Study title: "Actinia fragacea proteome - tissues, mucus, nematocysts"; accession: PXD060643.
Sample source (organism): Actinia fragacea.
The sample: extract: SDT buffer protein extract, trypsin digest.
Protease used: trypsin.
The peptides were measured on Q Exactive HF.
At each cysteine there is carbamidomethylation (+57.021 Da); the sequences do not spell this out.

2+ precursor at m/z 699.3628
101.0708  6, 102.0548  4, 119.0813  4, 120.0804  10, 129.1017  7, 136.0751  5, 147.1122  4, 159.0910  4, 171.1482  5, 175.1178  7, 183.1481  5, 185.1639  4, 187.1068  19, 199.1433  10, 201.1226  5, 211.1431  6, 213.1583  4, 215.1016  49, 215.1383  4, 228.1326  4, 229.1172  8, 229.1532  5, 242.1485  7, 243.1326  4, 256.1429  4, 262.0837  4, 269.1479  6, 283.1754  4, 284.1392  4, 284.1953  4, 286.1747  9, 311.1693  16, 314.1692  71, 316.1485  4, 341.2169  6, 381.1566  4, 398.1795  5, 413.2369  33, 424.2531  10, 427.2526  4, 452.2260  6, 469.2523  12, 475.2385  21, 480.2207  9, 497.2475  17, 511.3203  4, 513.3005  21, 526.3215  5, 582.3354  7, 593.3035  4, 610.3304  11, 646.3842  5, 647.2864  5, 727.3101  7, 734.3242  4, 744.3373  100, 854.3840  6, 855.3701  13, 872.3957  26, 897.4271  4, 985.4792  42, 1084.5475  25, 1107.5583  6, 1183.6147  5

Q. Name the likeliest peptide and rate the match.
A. DVVVLQPGDWNR (confidence 0.99)

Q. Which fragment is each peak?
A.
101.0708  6 imm. Q, 102.0548  4 ?, 119.0813  4 ?, 120.0804  10 ?, 129.1017  7 ?, 136.0751  5 ?, 147.1122  4 ?, 159.0910  4 imm. W, 171.1482  5 int(VV-CO), 175.1178  7 y1, 183.1481  5 ?, 185.1639  4 int(VL-CO), 187.1068  19 a2, 199.1433  10 int(VV), 201.1226  5 ?, 211.1431  6 ?, 213.1583  4 int(VL), 215.1016  49 b2, 215.1383  4 ?, 228.1326  4 ?, 229.1172  8 ?, 229.1532  5 ?, 242.1485  7 int(LQ), 243.1326  4 ?, 256.1429  4 ?, 262.0837  4 ?, 269.1479  6 ?, 283.1754  4 ?, 284.1392  4 ?, 284.1953  4 ?, 286.1747  9 a3, 311.1693  16 ?, 314.1692  71 b3, 316.1485  4 ?, 341.2169  6 int(VLQ), 381.1566  4 ?, 398.1795  5 ?, 413.2369  33 b4, 424.2531  10 ?, 427.2526  4 ?, 452.2260  6 ?, 469.2523  12 ?, 475.2385  21 y3, 480.2207  9 ?, 497.2475  17 ?, 511.3203  4 ?, 513.3005  21 ?, 526.3215  5 b5, 582.3354  7 ?, 593.3035  4 ?, 610.3304  11 ?, 646.3842  5 ?, 647.2864  5 y5, 727.3101  7 y6-NH3, 734.3242  4 ?, 744.3373  100 y6, 854.3840  6 y7-H2O, 855.3701  13 y7-NH3, 872.3957  26 y7, 897.4271  4 ?, 985.4792  42 y8, 1084.5475  25 y9, 1107.5583  6 ?, 1183.6147  5 y10

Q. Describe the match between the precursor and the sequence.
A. Calculated m/z 699.3622 implies an error of +0.8 ppm.